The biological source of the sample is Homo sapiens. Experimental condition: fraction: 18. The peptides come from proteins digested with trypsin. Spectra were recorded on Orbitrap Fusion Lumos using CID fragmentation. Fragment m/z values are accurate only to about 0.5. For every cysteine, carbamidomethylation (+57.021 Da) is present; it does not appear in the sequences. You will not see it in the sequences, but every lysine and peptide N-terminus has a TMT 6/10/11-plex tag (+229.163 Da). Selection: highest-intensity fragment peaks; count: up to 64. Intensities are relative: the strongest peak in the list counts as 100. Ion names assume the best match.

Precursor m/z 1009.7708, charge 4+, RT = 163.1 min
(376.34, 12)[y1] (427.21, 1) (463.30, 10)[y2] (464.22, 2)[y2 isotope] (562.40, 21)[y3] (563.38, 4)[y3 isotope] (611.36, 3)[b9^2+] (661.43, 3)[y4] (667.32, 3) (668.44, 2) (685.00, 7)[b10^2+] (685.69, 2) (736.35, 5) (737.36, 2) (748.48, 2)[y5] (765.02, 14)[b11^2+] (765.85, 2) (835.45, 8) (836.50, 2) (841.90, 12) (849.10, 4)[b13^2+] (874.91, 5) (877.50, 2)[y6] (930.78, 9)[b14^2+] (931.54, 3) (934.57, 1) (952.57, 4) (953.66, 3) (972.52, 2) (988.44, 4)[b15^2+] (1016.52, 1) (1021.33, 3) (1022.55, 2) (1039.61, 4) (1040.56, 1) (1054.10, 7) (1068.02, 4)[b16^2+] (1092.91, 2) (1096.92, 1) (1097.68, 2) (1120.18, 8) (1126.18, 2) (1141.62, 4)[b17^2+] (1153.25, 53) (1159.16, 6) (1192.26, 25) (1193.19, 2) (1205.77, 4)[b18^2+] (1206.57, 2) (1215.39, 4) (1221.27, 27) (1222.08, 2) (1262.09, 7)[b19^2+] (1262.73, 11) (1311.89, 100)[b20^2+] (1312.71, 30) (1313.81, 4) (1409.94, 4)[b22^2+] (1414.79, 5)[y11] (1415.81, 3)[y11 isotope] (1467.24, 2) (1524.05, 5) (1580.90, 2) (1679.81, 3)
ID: IQEGEAHNIFCPAYDCFQLVPVDIIESVVSK (99%)
Calculated monoisotopic mass: 4035.0528 Da | Intensity explained: 46% | Bond coverage: 18 of 30 | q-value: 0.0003 | Species: Homo sapiens | Measured neutral mass: 4035.054 Da